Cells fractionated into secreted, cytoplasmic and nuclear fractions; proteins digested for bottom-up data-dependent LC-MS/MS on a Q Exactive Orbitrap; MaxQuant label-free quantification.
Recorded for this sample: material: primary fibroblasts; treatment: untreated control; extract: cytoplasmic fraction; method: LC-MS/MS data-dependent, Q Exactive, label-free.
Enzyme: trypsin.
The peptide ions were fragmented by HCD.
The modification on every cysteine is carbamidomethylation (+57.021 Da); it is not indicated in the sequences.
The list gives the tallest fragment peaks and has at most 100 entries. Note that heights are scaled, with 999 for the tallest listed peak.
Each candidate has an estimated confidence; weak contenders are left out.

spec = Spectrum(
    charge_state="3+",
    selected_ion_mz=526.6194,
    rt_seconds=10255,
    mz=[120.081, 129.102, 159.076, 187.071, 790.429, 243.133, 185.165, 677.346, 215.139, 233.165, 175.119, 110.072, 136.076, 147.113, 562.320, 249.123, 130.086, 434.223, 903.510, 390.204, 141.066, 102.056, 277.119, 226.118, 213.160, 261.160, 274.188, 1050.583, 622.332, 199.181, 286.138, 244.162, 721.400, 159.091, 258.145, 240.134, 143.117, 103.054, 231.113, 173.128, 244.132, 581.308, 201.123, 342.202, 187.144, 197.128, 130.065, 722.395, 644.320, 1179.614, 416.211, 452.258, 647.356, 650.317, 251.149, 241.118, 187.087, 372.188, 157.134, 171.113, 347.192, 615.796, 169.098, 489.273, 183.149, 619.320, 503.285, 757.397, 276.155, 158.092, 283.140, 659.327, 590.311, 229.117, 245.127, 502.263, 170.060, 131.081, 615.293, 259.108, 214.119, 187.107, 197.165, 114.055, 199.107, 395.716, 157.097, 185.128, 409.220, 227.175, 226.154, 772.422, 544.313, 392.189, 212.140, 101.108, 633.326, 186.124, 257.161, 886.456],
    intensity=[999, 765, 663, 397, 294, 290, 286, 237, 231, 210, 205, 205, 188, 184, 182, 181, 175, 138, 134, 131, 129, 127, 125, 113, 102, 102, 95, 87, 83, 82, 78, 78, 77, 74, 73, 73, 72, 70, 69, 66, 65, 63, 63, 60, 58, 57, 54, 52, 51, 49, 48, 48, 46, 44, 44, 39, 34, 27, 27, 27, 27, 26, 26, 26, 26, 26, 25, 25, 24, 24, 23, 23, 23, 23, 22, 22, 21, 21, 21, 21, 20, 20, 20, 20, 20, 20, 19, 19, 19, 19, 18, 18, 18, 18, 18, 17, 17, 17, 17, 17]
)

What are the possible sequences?
DAVIEFLLDKSAEK [0.99]

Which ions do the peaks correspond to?
147.113: y1
276.155: y2
347.192: y3
434.223: y4
562.320: y5
677.346: y6
790.429: y7
395.716: y7 2+
903.510: y8
452.258: y8 2+
1050.583: y9
1179.614: y10
590.311: y10 2+
187.071: b2
286.138: b3
129.102: y1-H2O
130.086: y1-NH3
416.211: y4-H2O
544.313: y5-H2O
772.422: y7-H2O
581.308: y10-H2O 2+
159.076: a2
258.145: a3
143.117: int AV-CO
171.113: int AV
185.165: int VI-CO
199.181: int LL-CO
201.123: int LD-CO
213.160: int VI
215.139: int IE-CO
227.175: int LL
229.117: int LD
233.165: int FL-CO
243.133: int IE
249.123: int EF-CO
259.108: int EF-H2O
261.160: int FL
277.119: int EF
342.202: int VIE
372.188: int IEF-H2O
390.204: int IEF
489.273: int VIEF
503.285: int IEFL
101.108: immonium K
102.056: immonium E
120.081: immonium F

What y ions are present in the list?
y1, y2, y3, y4, y5, y6, y7, y8, y9 and y10.